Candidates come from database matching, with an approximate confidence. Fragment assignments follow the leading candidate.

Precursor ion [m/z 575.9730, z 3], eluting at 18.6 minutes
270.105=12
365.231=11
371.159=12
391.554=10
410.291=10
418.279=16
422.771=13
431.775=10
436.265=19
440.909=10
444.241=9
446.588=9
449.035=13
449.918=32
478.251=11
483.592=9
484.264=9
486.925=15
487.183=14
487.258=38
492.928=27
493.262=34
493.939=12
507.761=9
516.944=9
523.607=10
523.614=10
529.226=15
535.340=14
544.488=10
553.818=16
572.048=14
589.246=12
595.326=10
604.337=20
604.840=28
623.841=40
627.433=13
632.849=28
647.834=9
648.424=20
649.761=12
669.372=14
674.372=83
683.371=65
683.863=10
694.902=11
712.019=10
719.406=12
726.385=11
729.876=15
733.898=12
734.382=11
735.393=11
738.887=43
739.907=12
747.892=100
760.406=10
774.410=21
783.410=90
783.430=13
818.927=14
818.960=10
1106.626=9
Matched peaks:
b3	365.231
b8-H2O²⁺	422.771
b8²⁺	431.775
b4	436.265
b5	535.340
b10²⁺	553.818
b11-H2O²⁺	595.326
b11²⁺	604.337
b11²⁺ M+1	604.840
b12-H2O²⁺	623.841
b12²⁺	632.849
b6	648.424
b13-H2O²⁺	674.372
b13²⁺	683.371
b14-H2O²⁺	738.887
b14²⁺	747.892
b15-H2O²⁺	774.410
b15²⁺	783.410
b16²⁺	818.927
b10	1106.626
Hits:
1) VHKAVLTIDETGTEAAA | confident, 99%
PTMs: none | Mass error: +1.6 ppm | Intensity explained: 53% | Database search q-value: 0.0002 | Precursor neutral mass: 1724.897 Da | Order taken from the database: V1-K3, T7-I8, D9-E10

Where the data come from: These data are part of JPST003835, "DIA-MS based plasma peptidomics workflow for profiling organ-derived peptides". This sample is of Mus musculus origin. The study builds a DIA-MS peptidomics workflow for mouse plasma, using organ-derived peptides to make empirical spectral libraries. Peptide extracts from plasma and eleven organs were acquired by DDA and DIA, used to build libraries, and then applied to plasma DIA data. Protease digestion: not performed. Instrument used: timsTOF HT.